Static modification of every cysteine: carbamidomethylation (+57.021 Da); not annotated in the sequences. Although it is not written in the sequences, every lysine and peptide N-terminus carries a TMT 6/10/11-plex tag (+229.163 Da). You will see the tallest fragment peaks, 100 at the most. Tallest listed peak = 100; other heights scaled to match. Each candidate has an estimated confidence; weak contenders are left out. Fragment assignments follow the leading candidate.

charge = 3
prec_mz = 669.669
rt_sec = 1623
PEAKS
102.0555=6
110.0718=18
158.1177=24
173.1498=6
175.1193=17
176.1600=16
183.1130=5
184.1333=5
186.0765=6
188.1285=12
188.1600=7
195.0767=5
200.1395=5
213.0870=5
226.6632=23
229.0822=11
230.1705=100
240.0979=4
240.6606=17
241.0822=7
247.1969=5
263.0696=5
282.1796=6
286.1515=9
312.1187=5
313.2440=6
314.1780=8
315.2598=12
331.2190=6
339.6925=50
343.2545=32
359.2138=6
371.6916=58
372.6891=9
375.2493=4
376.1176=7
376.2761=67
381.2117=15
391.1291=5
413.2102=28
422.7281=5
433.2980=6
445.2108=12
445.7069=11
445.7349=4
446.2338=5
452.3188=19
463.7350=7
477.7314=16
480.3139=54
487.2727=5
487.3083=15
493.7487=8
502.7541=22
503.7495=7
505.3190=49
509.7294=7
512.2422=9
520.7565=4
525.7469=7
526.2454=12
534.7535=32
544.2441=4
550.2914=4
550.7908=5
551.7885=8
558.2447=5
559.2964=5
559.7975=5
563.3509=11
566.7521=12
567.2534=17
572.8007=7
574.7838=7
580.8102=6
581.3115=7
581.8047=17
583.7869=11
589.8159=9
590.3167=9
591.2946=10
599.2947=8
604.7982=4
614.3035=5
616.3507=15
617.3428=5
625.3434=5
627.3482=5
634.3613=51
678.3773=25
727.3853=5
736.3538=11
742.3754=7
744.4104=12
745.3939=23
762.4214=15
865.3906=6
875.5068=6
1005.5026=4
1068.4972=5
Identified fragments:
m/z 376.28: y1
m/z 505.32: y2
m/z 634.36: y3
m/z 762.42: y4
m/z 875.51: y5
m/z 559.80: y7++
m/z 343.25: b1
m/z 480.31: b2
m/z 240.66: b2++
m/z 627.35: b3
m/z 314.18: b3++
m/z 742.38: b4
m/z 371.69: b4++
m/z 445.21: b5++
m/z 509.73: b6++
m/z 566.75: b7++
m/z 487.31: y2-H2O
m/z 616.35: y3-H2O
m/z 744.41: y4-H2O
m/z 745.39: y4-NH3
m/z 550.79: y7-H2O++
m/z 563.35: b3-CH4SO
m/z 678.38: b4-CH4SO
m/z 1068.50: b7-CH4SO
m/z 558.24: b7-NH3++
m/z 315.26: a1
m/z 452.32: a2
m/z 391.13: M(+15.99)EN internal
m/z 102.06: imm. E
m/z 110.07: imm. H
m/z 230.17: cleaved tag
m/z 567.25: b7++ isotope
First choice: LHM(+15.99)DM(+15.99)ENLQEEK (prob. 99%)
Modified residues: oxidation on M3 and oxidation on M5
Elemental formula: C78[13C]8H141N19[15N]2O29S2
Cleavages seen: 11 of 11
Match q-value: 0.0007
Source protein: Sarcolemmal membrane-associated protein (Slmap, Q3URD3)
Taxon: Mus musculus

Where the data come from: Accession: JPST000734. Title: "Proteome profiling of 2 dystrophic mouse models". Organism of origin: Mus musculus. Experimental condition: strain: C57BL/6 background; material: tibialis anterior muscle; health: mixed: healthy and Duchenne muscular dystrophy models; time: 16 weeks of age; multiplexed genotypes: wild type, mdx, mdx52 (3 mice each); fraction: IEF fraction 47. Proteolysis: trypsin. The measurements used Q Exactive as the mass spectrometer and HCD for fragmentation.